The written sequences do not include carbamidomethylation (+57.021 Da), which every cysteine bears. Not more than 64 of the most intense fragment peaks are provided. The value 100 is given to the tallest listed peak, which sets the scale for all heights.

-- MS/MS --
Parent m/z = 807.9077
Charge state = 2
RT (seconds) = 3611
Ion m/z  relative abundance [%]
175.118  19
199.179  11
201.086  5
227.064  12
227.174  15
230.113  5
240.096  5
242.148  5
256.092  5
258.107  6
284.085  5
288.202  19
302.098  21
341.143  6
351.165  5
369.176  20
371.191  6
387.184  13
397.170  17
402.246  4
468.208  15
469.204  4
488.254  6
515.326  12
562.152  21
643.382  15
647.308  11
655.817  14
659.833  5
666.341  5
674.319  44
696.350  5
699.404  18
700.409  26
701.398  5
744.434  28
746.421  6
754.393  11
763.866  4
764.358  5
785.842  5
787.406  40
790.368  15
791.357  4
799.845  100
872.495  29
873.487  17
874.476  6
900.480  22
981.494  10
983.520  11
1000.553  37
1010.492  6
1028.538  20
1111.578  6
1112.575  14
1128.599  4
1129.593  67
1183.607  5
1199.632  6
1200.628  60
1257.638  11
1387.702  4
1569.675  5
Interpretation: EDGLAQ(+0.98)QQTQLNLR, 98%
Modified residues: deamidation on Q6
Precursor mass error: -0.0 ppm
Cleavages seen: 11 of 13
Neutral mass: 1613.801 Da
Residues the ladder does not order: E1-G3
Assignments: y1 at 175.118, int AQ(+0.98) at 201.086, b2-H2O at 227.064, int QT at 230.113, int QL at 242.148, int Q(+0.98)Q at 258.107, b3-H2O at 284.085, y2 at 288.202, b3 at 302.098, int GLAQ(+0.98) at 371.191, b4-H2O at 397.170, y3 at 402.246, b5-H2O at 468.208, y4 at 515.326, y5 at 643.382, y6 at 744.434, y7 at 872.495, y8-NH3 at 983.520, y8 at 1000.553, y9-H2O at 1111.578, y9-NH3 at 1112.575, y9 at 1129.593, y10-NH3 at 1183.607, y10 at 1200.628

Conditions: Source species: Homo sapiens. Sample details: strain: NB4; material: cells; medium: RPMI-1640; method: label-free nanoLC-MS/MS, Q Exactive, Top10 HCD. The proteins underwent trypsin digestion. Fragmentation was carried out by HCD.